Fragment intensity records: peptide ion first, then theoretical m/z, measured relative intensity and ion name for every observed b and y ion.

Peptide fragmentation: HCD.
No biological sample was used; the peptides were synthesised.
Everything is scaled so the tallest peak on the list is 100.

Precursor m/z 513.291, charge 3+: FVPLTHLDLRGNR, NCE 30
(175.119 3%) [y1+]
(247.144 6%) [b2+]
(308.188 41%) [y5++]
(422.243 1%) [y7++]
(490.773 8%) [y8++]
(541.297 32%) [y9++]
(597.839 15%) [y10++]
(615.369 4%) [y5+]
(646.365 100%) [y11++]

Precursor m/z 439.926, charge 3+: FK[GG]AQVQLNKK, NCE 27
(147.113 11%) [y1+]
(231.129 2%) [b3++]
(251.671 6%) [y4++]
(275.208 13%) [y2+]
(295.158 17%) [b4++]
(315.700 9%) [y5++]
(344.692 9%) [b5++]
(365.235 13%) [y6++]
(389.251 35%) [y3+]
(390.214 19%) [b2+]
(408.722 4%) [b6++]
(429.264 4%) [y7++]
(461.251 11%) [b3+]
(464.782 66%) [y8++]
(502.335 100%) [y4+]
(585.851 31%) [y9++]
(589.309 80%) [b4+]
(630.393 68%) [y5+]
(688.378 34%) [b5+]
(729.462 25%) [y6+]
(816.436 8%) [b6+]
(857.520 4%) [y7+]
(928.557 10%) [y8+]

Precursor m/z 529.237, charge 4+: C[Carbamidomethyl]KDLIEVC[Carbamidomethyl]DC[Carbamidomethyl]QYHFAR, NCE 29
(175.119 13%) [y1+]
(246.156 17%) [y2+]
(289.133 3%) [b2+]
(380.189 6%) [b6++]
(393.224 23%) [y3+]
(404.160 10%) [b3+]
(419.503 14%) [y9+++]
(452.526 4%) [y10+++]
(491.222 20%) [y7++]
(517.244 43%) [b4+]
(530.283 33%) [y4+]
(548.735 33%) [y8++]
(628.750 100%) [y9++]
(630.328 29%) [b5+]
(678.285 30%) [y10++]
(693.347 24%) [y5+]
(742.806 13%) [y11++]
(759.371 30%) [b6+]
(821.405 9%) [y6+]
(858.439 2%) [b7+]
(981.436 12%) [y7+]
(1096.463 15%) [y8+]
(1256.494 3%) [y9+]

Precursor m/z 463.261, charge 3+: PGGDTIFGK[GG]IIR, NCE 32
(155.081 4%) [b2+]
(175.119 22%) [y1+]
(212.103 5%) [b3+]
(288.203 18%) [y2+]
(322.216 8%) [y4++]
(327.130 41%) [b4+]
(350.727 7%) [y5++]
(401.287 36%) [y3+]
(424.261 16%) [y6++]
(428.178 44%) [b5+]
(541.262 17%) [b6+]
(588.840 4%) [y9++]
(643.425 24%) [y4+]
(688.330 2%) [b7+]
(700.446 100%) [y5+]
(847.515 81%) [y6+]
(960.599 3%) [y7+]

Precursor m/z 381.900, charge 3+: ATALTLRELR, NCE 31
(173.092 12%) [b2+]
(175.119 10%) [y1+]
(288.203 23%) [y2+]
(343.719 3%) [y5++]
(394.243 14%) [y6++]
(417.246 3%) [y3+]
(450.785 33%) [y7++]
(486.303 100%) [y8++]
(536.827 40%) [y9++]
(727.446 2%) [b7+]

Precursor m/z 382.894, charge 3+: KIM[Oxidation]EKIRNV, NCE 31
(118.086 7%) [y1+]
(195.114 3%) [b3++]
(232.129 5%) [y2+]
(242.186 2%) [b2+]
(315.208 8%) [y5++]
(379.730 6%) [y6++]
(380.225 3%) [b6++]
(388.230 58%) [y3+]
(389.222 11%) [b3+]
(453.247 41%) [y7++]
(501.314 100%) [y4+]
(509.789 34%) [y8++]
(515.297 4%) [b8++]
(518.264 5%) [b4+]
(629.409 37%) [y5+]
(758.452 58%) [y6+]
(759.443 18%) [b6+]
(905.487 7%) [y7+]

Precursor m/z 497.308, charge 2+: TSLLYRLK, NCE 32
(147.113 26%) [y1+]
(189.087 24%) [b2+]
(260.197 7%) [y2+]
(302.171 12%) [b3+]
(346.726 5%) [y5++]
(403.268 16%) [y6++]
(415.255 2%) [b4+]
(416.298 9%) [y3+]
(446.784 17%) [y7++]
(579.361 61%) [y4+]
(692.445 100%) [y5+]
(734.420 5%) [b6+]
(805.529 37%) [y6+]
(892.561 12%) [y7+]